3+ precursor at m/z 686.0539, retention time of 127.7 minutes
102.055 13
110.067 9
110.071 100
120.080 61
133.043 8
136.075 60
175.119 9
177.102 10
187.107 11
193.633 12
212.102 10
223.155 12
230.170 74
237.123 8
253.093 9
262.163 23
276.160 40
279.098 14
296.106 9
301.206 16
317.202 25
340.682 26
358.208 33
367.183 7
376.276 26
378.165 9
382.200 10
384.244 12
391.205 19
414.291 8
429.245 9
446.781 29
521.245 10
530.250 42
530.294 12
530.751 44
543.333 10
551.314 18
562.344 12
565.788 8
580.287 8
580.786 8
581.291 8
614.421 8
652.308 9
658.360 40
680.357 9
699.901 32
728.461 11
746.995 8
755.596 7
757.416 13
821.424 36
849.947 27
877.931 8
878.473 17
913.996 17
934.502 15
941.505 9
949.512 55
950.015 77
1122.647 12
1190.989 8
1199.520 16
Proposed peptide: [+229.1629]-ALEDYITEFNVRK[+229.1629], 99%
Calculated monoisotopic mass: 2055.1406 Da; Explained intensity: 37%; Bonds covered: 8 of 12; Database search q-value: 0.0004; Protein match: Complement component C9 (C9, A0ABI8A5A3); Observed mass: 2055.140 Da; Order not shown by the fragments: T7-E8, F9-R12
What each peak is: 102.055 [Imm-E] | 120.080 [Imm-F] | 136.075 [Imm-Y] | 230.170 [whole tag] | 301.206 [b1] | 376.276 [y1] | 378.165 [internal TEF] | 414.291 [b2] | 446.781 [y5^2] | 543.333 [b3] | 614.421 [y3-NH3] | 658.360 [b4] | 699.901 [y9^2] | 728.461 [y4-NH3] | 757.416 [y10^2] | 821.424 [b5] | 878.473 [y12^2] | 934.502 [b6] | 1122.647 [y7]

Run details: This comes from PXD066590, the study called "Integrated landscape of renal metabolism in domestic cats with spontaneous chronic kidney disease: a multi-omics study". The sample originates from Felis catus. Conditions of this sample: material: kidney medulla. Digestion of the proteins employed trypsin. MS instrument: Orbitrap Fusion Lumos.